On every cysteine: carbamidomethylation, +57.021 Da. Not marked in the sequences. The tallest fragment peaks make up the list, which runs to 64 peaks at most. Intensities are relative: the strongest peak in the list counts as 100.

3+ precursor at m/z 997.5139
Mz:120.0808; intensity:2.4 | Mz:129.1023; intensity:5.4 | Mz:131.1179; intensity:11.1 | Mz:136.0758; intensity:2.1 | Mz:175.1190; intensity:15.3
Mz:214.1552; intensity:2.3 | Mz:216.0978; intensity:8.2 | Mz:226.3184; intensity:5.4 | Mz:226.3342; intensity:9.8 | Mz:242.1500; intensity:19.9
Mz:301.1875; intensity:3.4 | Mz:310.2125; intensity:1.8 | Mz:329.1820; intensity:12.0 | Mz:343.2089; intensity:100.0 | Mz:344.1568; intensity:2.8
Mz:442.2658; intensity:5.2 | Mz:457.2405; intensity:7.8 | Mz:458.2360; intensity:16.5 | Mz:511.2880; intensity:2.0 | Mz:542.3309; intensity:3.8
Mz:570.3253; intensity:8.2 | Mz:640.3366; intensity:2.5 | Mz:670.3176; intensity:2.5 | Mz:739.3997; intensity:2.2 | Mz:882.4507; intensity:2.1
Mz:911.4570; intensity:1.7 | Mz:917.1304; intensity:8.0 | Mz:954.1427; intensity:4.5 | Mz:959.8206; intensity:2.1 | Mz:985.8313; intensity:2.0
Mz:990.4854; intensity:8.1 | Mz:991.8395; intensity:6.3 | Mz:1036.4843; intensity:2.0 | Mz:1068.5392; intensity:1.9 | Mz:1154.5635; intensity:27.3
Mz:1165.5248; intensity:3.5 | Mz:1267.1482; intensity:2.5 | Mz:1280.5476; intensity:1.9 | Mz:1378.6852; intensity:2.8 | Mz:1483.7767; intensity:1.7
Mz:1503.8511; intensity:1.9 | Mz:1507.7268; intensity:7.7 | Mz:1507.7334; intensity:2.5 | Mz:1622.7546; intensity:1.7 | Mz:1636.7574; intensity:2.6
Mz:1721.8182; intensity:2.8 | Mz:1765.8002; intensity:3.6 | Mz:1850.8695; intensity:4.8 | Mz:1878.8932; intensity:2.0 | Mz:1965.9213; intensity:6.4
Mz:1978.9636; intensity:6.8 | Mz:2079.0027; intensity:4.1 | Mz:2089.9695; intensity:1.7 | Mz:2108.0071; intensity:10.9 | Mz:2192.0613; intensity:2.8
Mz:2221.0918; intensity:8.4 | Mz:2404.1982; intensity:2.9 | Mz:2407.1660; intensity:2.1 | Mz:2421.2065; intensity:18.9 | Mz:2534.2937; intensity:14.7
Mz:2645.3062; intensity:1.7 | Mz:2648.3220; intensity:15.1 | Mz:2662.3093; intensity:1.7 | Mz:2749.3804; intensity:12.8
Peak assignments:
mz,ion
175.1190,y1 +R
343.2089,y3 +PA
458.2360,y4 +D
670.3176,y6 +PD
1378.6852,y11
1507.7268,y12 +E
1622.7546,y13 +D
1721.8182,y14 +V
1850.8695,y15 +E
1978.9636,y16 +K
2108.0071,y17 +E
2221.0918,y18 +I
1154.5635,y19²⁺ +S
2421.2065,y20 +L
2534.2937,y21 +L
2749.3804,y23 +SQ
917.1304,y23³⁺
959.8206,y24³⁺ +Q
242.1500,b2 +LQ
329.1820,b3 +S
457.2405,b4 +Q
570.3253,b5 +L
1267.1482,b21²⁺
2648.3220,b22 +D
2404.1982,y20-NH3
2645.3062,y22-NH3
214.1552,a2
301.1875,a3
542.3309,a5
991.8395,precursor-NH3³⁺
216.0978,int(QS)
344.1568,int(QSQ)
442.2658,int(SQLL)
120.0808,imm(F)
136.0758,imm(Y)
Proposed sequence: LQSQLLSIEKEVDEYKNFRPDDPAR [very high]
PTMs: none; Molecular formula: C131H208N36O44; Calculated mass: 2989.5145 Da; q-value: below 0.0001; Protein match: Dynamin-1 (Dnm1, P21575); Taxon: Rattus norvegicus; Neutral mass: 2989.520 Da; Residues the ladder does not order: Y15-R19, P20-D21, P23-A24

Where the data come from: The sample was sourced from Rattus norvegicus. Sample details: strain: Brown Norway; material: visual cortex; treatment: orchiectomy. Peptides were produced with trypsin as the protease. Instrument for these spectra: Orbitrap Exploris 480.